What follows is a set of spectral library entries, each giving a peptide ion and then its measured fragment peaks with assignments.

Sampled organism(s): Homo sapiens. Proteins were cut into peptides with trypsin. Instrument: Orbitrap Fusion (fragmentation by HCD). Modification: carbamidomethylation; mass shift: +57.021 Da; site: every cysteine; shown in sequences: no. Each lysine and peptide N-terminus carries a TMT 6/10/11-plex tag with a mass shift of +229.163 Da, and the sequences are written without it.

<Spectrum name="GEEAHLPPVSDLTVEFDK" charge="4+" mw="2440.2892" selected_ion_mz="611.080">
<data>
<pt mz="120.08" abundance="53" ion="immonium F"/>
<pt mz="159.09" abundance="19"/>
<pt mz="167.12" abundance="4"/>
<pt mz="169.13" abundance="6" ion="internal PV-CO"/>
<pt mz="173.13" abundance="13" ion="internal TV-CO"/>
<pt mz="197.13" abundance="7" ion="internal PV"/>
<pt mz="201.12" abundance="16" ion="internal TV"/>
<pt mz="226.25" abundance="9"/>
<pt mz="226.29" abundance="12"/>
<pt mz="229.12" abundance="9" ion="internal DL"/>
<pt mz="230.17" abundance="33" ion="intact tag"/>
<pt mz="231.11" abundance="12"/>
<pt mz="249.13" abundance="4"/>
<pt mz="259.11" abundance="5"/>
<pt mz="266.19" abundance="8"/>
<pt mz="294.18" abundance="14" ion="internal PPV"/>
<pt mz="312.15" abundance="4"/>
<pt mz="363.20" abundance="18"/>
<pt mz="376.28" abundance="75" ion="y_1"/>
<pt mz="376.68" abundance="3"/>
<pt mz="377.19" abundance="49" ion="b_5(2+)"/>
<pt mz="381.22" abundance="6" ion="internal PPVS"/>
<pt mz="399.19" abundance="9" ion="internal PVSD"/>
<pt mz="416.23" abundance="4" ion="b_2"/>
<pt mz="433.73" abundance="29" ion="b_6(2+)"/>
<pt mz="478.23" abundance="8"/>
<pt mz="482.26" abundance="30" ion="b_7(2+)"/>
<pt mz="491.30" abundance="66" ion="y_2"/>
<pt mz="496.16" abundance="4"/>
<pt mz="496.24" abundance="60" ion="internal PPVSD"/>
<pt mz="498.26" abundance="4"/>
<pt mz="531.30" abundance="3"/>
<pt mz="545.28" abundance="11" ion="b_3"/>
<pt mz="566.82" abundance="4"/>
<pt mz="580.32" abundance="10" ion="b_9(2+)"/>
<pt mz="581.33" abundance="11"/>
<pt mz="588.32" abundance="4" ion="a_4"/>
<pt mz="609.33" abundance="9" ion="internal PPVSDL"/>
<pt mz="614.83" abundance="6" ion="b_10-H2O(2+)"/>
<pt mz="615.33" abundance="3"/>
<pt mz="616.31" abundance="33" ion="b_4"/>
<pt mz="623.84" abundance="4" ion="b_10(2+)"/>
<pt mz="631.37" abundance="3"/>
<pt mz="638.37" abundance="62" ion="y_3"/>
<pt mz="666.38" abundance="7"/>
<pt mz="672.35" abundance="4" ion="b_11-H2O(2+)"/>
<pt mz="681.35" abundance="54" ion="b_11(2+)"/>
<pt mz="692.36" abundance="22"/>
<pt mz="710.37" abundance="7"/>
<pt mz="725.38" abundance="22" ion="a_5"/>
<pt mz="737.89" abundance="8" ion="b_12(2+)"/>
<pt mz="749.40" abundance="10" ion="y_4-H2O"/>
<pt mz="752.38" abundance="4"/>
<pt mz="753.37" abundance="81" ion="b_5"/>
<pt mz="758.42" abundance="7"/>
<pt mz="766.41" abundance="5"/>
<pt mz="767.41" abundance="44" ion="y_4"/>
<pt mz="769.41" abundance="4"/>
<pt mz="779.41" abundance="17" ion="b_13-H2O(2+)"/>
<pt mz="838.47" abundance="20" ion="a_6"/>
<pt mz="865.46" abundance="4"/>
<pt mz="866.46" abundance="100" ion="b_6"/>
<pt mz="906.50" abundance="5"/>
<pt mz="967.54" abundance="4"/>
</data>
</Spectrum>
Estimated probability: 0.99

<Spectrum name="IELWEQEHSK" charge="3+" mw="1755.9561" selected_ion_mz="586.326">
<data>
<pt mz="120.08" abundance="5"/>
<pt mz="136.07" abundance="5"/>
<pt mz="159.09" abundance="54" ion="immonium W"/>
<pt mz="175.12" abundance="6"/>
<pt mz="187.09" abundance="9"/>
<pt mz="206.18" abundance="3"/>
<pt mz="215.14" abundance="3"/>
<pt mz="221.10" abundance="5"/>
<pt mz="226.27" abundance="19"/>
<pt mz="227.10" abundance="4"/>
<pt mz="230.17" abundance="68" ion="intact tag"/>
<pt mz="240.10" abundance="8"/>
<pt mz="241.08" abundance="5"/>
<pt mz="248.18" abundance="4"/>
<pt mz="267.11" abundance="4" ion="internal EH"/>
<pt mz="280.22" abundance="9"/>
<pt mz="291.68" abundance="12" ion="y_3-H2O(2+)"/>
<pt mz="300.69" abundance="22" ion="y_3(2+)"/>
<pt mz="315.26" abundance="10" ion="a_1"/>
<pt mz="317.13" abundance="3"/>
<pt mz="343.25" abundance="12" ion="b_1"/>
<pt mz="344.21" abundance="5"/>
<pt mz="356.20" abundance="4" ion="y_4-H2O(2+)"/>
<pt mz="376.27" abundance="42" ion="y_1"/>
<pt mz="420.72" abundance="7" ion="y_5-NH3(2+)"/>
<pt mz="433.30" abundance="7"/>
<pt mz="445.26" abundance="8"/>
<pt mz="463.22" abundance="6"/>
<pt mz="463.31" abundance="100" ion="y_2"/>
<pt mz="472.29" abundance="57" ion="b_2"/>
<pt mz="473.26" abundance="30"/>
<pt mz="491.60" abundance="3"/>
<pt mz="521.32" abundance="17"/>
<pt mz="536.30" abundance="7"/>
<pt mz="537.30" abundance="3"/>
<pt mz="546.38" abundance="3"/>
<pt mz="557.38" abundance="12" ion="a_3"/>
<pt mz="558.35" abundance="7"/>
<pt mz="580.65" abundance="4" ion="p-NH3(3+)"/>
<pt mz="600.37" abundance="31" ion="y_3"/>
<pt mz="604.39" abundance="4"/>
<pt mz="604.87" abundance="4"/>
<pt mz="667.34" abundance="4"/>
<pt mz="711.39" abundance="5" ion="y_4-H2O"/>
<pt mz="727.47" abundance="4"/>
<pt mz="729.41" abundance="16" ion="y_4"/>
<pt mz="743.46" abundance="15" ion="a_4"/>
<pt mz="771.45" abundance="42" ion="b_4"/>
<pt mz="781.47" abundance="7"/>
<pt mz="800.98" abundance="3"/>
<pt mz="840.44" abundance="9" ion="y_5-NH3"/>
<pt mz="847.47" abundance="4"/>
<pt mz="857.46" abundance="7" ion="y_5"/>
<pt mz="872.51" abundance="6"/>
<pt mz="900.50" abundance="36" ion="b_5"/>
<pt mz="917.51" abundance="6"/>
<pt mz="968.52" abundance="4"/>
<pt mz="976.54" abundance="3"/>
<pt mz="986.51" abundance="6" ion="y_6"/>
<pt mz="987.53" abundance="3"/>
<pt mz="1028.56" abundance="14" ion="b_6"/>
<pt mz="1157.59" abundance="11" ion="b_7"/>
<pt mz="1169.65" abundance="7"/>
<pt mz="1170.64" abundance="5"/>
</data>
</Spectrum>
Estimated probability: 0.99

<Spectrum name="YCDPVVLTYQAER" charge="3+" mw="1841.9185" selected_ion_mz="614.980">
<data>
<pt mz="120.08" abundance="6"/>
<pt mz="136.08" abundance="23" ion="immonium Y"/>
<pt mz="158.09" abundance="6" ion="y_1-NH3"/>
<pt mz="169.13" abundance="10" ion="internal PV-CO"/>
<pt mz="175.12" abundance="29" ion="y_1"/>
<pt mz="181.10" abundance="5"/>
<pt mz="185.16" abundance="7" ion="internal VL-CO"/>
<pt mz="187.14" abundance="4" ion="internal LT-CO"/>
<pt mz="196.06" abundance="3"/>
<pt mz="197.13" abundance="5" ion="internal PV"/>
<pt mz="213.16" abundance="3" ion="internal VL"/>
<pt mz="215.14" abundance="4" ion="internal LT"/>
<pt mz="226.25" abundance="4"/>
<pt mz="226.28" abundance="12"/>
<pt mz="230.17" abundance="29" ion="intact tag"/>
<pt mz="237.12" abundance="10" ion="internal TY-CO"/>
<pt mz="248.18" abundance="9"/>
<pt mz="265.12" abundance="3" ion="internal TY"/>
<pt mz="287.14" abundance="3" ion="y_2-NH3"/>
<pt mz="289.14" abundance="3"/>
<pt mz="292.13" abundance="5" ion="internal YQ"/>
<pt mz="304.16" abundance="3" ion="y_2"/>
<pt mz="317.20" abundance="3"/>
<pt mz="329.24" abundance="3"/>
<pt mz="337.67" abundance="4"/>
<pt mz="358.17" abundance="4" ion="y_3-NH3"/>
<pt mz="365.24" abundance="7" ion="a_1"/>
<pt mz="375.20" abundance="9" ion="y_3"/>
<pt mz="376.27" abundance="6"/>
<pt mz="383.17" abundance="11"/>
<pt mz="393.18" abundance="3" ion="internal TYQ"/>
<pt mz="393.23" abundance="10" ion="b_1"/>
<pt mz="410.26" abundance="3"/>
<pt mz="416.27" abundance="11"/>
<pt mz="462.26" abundance="5"/>
<pt mz="468.22" abundance="3"/>
<pt mz="486.23" abundance="5" ion="y_4-NH3"/>
<pt mz="503.26" abundance="9" ion="y_4"/>
<pt mz="525.27" abundance="3" ion="a_2"/>
<pt mz="530.31" abundance="3"/>
<pt mz="553.26" abundance="12" ion="b_2"/>
<pt mz="586.42" abundance="3"/>
<pt mz="587.37" abundance="3"/>
<pt mz="596.31" abundance="4"/>
<pt mz="652.29" abundance="3"/>
<pt mz="666.32" abundance="21" ion="y_5"/>
<pt mz="667.31" abundance="8"/>
<pt mz="668.29" abundance="100" ion="b_3"/>
<pt mz="677.36" abundance="5"/>
<pt mz="721.36" abundance="4"/>
<pt mz="723.34" abundance="3"/>
<pt mz="734.41" abundance="3"/>
<pt mz="765.35" abundance="22" ion="b_4"/>
<pt mz="767.37" abundance="40" ion="y_6"/>
<pt mz="836.41" abundance="19" ion="a_5"/>
<pt mz="862.44" abundance="6" ion="y_7-H2O"/>
<pt mz="863.42" abundance="5"/>
<pt mz="864.41" abundance="37" ion="b_5"/>
<pt mz="866.40" abundance="3"/>
<pt mz="880.45" abundance="28" ion="y_7"/>
<pt mz="935.49" abundance="3"/>
<pt mz="961.51" abundance="3" ion="y_8-H2O"/>
<pt mz="963.48" abundance="11" ion="b_6"/>
<pt mz="979.52" abundance="20" ion="y_8"/>
</data>
</Spectrum>
Estimated probability: 0.99

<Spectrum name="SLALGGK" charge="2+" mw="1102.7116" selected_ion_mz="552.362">
<data>
<pt mz="132.14" abundance="6"/>
<pt mz="176.16" abundance="8"/>
<pt mz="188.16" abundance="8"/>
<pt mz="190.60" abundance="6"/>
<pt mz="226.25" abundance="16"/>
<pt mz="226.28" abundance="23"/>
<pt mz="230.17" abundance="100" ion="intact tag"/>
<pt mz="260.40" abundance="6"/>
<pt mz="289.21" abundance="13" ion="a_1"/>
<pt mz="317.20" abundance="42" ion="b_1"/>
<pt mz="343.26" abundance="8"/>
<pt mz="367.43" abundance="7"/>
<pt mz="376.28" abundance="16" ion="y_1"/>
<pt mz="402.29" abundance="16" ion="a_2"/>
<pt mz="430.28" abundance="33" ion="b_2"/>
<pt mz="433.30" abundance="11" ion="y_2"/>
<pt mz="456.34" abundance="7"/>
<pt mz="473.33" abundance="7" ion="a_3"/>
<pt mz="490.32" abundance="37" ion="y_3"/>
<pt mz="501.32" abundance="48" ion="b_3"/>
<pt mz="502.32" abundance="7"/>
<pt mz="528.85" abundance="10"/>
<pt mz="537.36" abundance="23"/>
<pt mz="543.36" abundance="9" ion="p-H2O(2+)"/>
<pt mz="575.79" abundance="7"/>
<pt mz="603.40" abundance="24" ion="y_4"/>
<pt mz="614.41" abundance="20" ion="b_4"/>
<pt mz="647.38" abundance="8"/>
<pt mz="671.43" abundance="8" ion="b_5"/>
<pt mz="674.44" abundance="30" ion="y_5"/>
<pt mz="746.46" abundance="13"/>
<pt mz="787.52" abundance="16" ion="y_6"/>
<pt mz="874.56" abundance="18"/>
<pt mz="929.57" abundance="8"/>
<pt mz="945.58" abundance="24"/>
<pt mz="946.59" abundance="53"/>
<pt mz="948.60" abundance="32"/>
</data>
</Spectrum>
Estimated probability: 0.99